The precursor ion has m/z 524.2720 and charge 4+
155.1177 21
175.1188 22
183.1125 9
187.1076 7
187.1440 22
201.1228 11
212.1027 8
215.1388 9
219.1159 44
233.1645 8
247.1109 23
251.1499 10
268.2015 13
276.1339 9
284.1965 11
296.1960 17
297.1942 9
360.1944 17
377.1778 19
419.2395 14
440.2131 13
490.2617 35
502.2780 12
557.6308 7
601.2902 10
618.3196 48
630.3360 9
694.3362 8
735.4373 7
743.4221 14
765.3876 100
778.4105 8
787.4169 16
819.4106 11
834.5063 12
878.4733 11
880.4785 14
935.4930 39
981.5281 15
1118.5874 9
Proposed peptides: {"M(ox)VIPGGIDIHTHLQM(ox)PFR": 0.90}
Elemental formula: C93H148N26O25S2
Calculated mass: 2093.0550 Da
Precursor error: +1.8 ppm
Cleavages seen: 6 of 17
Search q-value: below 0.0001
Source protein: Dihydropyrimidinase-related protein 3 (dpysl3, Q52PJ5)
Residues: 64-81
Measured neutral mass: 2093.059 Da
Assignments: a2 219.1159, b2 247.1109, y1 175.1188, b3 360.1944, b3-CH4SO 296.1960, y14-CH4SO 2+ 787.4169, y8-CH4SO 981.5281, y7-CH4SO 880.4785, y6-CH4SO 743.4221, y3 419.2395, y4-CH4SO 502.2780, y14 2+ 819.4106, y5-CH4SO 630.3360, b2-CH4SO 183.1125, y9-CH4SO 1118.5874, y5 694.3362

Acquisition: The sample was sourced from Danio rerio. Recorded for this sample: material: whole brain homogenate. enzyme=trypsin. For these measurements the instrument was Q Exactive.